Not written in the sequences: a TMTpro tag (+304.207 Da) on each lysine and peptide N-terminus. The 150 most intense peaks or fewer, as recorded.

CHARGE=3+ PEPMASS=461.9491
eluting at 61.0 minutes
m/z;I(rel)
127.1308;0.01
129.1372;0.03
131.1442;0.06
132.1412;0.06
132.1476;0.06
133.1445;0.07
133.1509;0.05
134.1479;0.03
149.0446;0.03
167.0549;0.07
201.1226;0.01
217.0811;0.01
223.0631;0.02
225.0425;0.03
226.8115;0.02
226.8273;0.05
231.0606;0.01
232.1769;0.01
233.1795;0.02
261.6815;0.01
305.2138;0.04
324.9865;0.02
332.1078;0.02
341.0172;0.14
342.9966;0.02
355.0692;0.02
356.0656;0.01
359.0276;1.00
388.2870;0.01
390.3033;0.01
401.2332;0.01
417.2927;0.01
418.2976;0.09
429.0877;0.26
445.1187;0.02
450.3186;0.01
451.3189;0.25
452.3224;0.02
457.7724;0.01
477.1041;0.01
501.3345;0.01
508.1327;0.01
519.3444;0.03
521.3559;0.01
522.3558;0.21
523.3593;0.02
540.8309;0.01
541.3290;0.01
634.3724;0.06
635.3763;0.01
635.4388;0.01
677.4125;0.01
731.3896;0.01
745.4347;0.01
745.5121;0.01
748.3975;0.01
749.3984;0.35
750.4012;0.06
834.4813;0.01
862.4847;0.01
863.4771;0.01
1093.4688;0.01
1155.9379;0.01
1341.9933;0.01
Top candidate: LTDDLAK (confidence 99%)
Modifications: only the fixed ones
Backbone bonds with an ion: 6 of 6
Peak identities: 451.3189 [y1] | 522.3558 [y2] | 261.6815 [y2²⁺] | 635.4388 [y3] | 418.2976 [b1] | 519.3444 [b2] | 634.3724 [b3] | 749.3984 [b4] | 862.4847 [b5] | 501.3345 [b2-H2O] | 731.3896 [b4-H2O] | 390.3033 [a1] | 332.1078 [TDD internal] | 305.2138 [intact tag] | 127.1308 [tag reporter] | 129.1372 [tag reporter] | 131.1442 [tag reporter] | 132.1412 [tag reporter] | 132.1476 [tag reporter] | 133.1445 [tag reporter] | 133.1509 [tag reporter] | 134.1479 [tag reporter] | 452.3224 [y1 13C] | 523.3593 [y2 13C] | 635.3763 [b3 13C] | 750.4012 [b4 13C]

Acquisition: Protein cleavage by trypsin. Instrument used: Orbitrap Fusion Lumos.